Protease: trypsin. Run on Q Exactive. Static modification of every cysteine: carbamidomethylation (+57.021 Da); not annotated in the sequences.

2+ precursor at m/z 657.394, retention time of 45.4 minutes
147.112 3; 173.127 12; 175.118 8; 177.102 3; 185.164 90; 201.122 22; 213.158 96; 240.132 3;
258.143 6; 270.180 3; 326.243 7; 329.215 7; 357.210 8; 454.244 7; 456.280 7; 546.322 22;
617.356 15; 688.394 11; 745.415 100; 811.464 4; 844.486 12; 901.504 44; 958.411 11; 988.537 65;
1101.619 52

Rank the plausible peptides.
IVLSGVGAAGSAIAK
Conf.: 99%

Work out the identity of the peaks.
ion	m/z
y9	745.415
b2	213.158
a2	185.164
y12	988.537
y13	1101.619
y11	901.504
y6	546.322
y2-NH3	201.122
y7	617.356
y10	844.486
y8	688.394
VLSG internal	357.210
b3	326.243
LSG internal	258.143
y1	147.112
LSG-H2O internal	240.132

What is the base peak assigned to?
m/z 745.415 is due to y9, that is, the last 9 residues (GAAGSAIAK), charge 1+.

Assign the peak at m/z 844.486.
Ion: y10. m/z: 844.486. Corresponds to the last 10 residues (VGAAGSAIAK), charge 1+.

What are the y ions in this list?
y1, y6, y7, y8, y9, y10, y11, y12 and y13.